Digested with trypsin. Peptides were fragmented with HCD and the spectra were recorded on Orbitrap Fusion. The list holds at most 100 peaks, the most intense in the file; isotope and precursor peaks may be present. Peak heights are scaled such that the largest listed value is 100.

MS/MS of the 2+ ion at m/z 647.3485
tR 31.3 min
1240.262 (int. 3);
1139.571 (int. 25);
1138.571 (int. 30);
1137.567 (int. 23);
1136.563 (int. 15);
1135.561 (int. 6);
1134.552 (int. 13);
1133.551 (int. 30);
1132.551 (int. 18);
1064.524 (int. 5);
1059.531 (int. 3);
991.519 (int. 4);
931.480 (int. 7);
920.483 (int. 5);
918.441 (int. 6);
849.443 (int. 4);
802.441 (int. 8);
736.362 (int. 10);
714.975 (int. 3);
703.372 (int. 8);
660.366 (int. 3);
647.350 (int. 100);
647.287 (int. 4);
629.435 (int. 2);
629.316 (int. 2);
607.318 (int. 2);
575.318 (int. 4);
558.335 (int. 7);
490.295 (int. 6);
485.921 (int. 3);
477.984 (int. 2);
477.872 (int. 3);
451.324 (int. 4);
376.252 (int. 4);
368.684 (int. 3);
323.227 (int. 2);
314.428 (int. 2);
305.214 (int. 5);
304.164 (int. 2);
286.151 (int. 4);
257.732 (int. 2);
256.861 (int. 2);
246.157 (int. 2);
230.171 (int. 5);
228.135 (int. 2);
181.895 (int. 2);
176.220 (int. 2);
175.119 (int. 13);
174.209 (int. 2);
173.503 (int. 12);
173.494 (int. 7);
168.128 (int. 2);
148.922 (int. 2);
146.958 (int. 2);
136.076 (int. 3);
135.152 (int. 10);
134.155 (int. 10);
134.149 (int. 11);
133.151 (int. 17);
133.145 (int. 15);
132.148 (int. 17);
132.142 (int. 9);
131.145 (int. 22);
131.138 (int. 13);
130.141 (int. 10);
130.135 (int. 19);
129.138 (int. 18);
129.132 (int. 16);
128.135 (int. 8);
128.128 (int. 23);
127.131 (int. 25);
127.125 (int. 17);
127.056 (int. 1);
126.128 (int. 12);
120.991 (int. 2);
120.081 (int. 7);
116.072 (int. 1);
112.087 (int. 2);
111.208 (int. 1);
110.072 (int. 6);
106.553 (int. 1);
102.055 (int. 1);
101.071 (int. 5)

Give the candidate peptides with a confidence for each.
(+304.21)-AC(+57.02)AEIAAQR
Estimated probability: 99%

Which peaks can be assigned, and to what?
101.071 imm(Q), 102.055 imm(E), 112.087 imm(R-NH3), 126.128 reporter, 127.125 reporter, 127.131 reporter, 128.128 reporter, 128.135 reporter, 129.132 reporter, 129.138 reporter, 130.135 reporter, 130.141 reporter, 131.138 reporter, 131.145 reporter, 132.142 reporter, 132.148 reporter, 133.145 reporter, 133.151 reporter, 134.149 reporter, 134.155 reporter, 135.152 reporter, 175.119 y1, 286.151 y2-NH3, 305.214 whole tag, 376.252 b1, 558.335 y5, 607.318 b3, 647.350 p++, 736.362 b4, 849.443 b5, 918.441 y8, 920.483 b6, 991.519 b7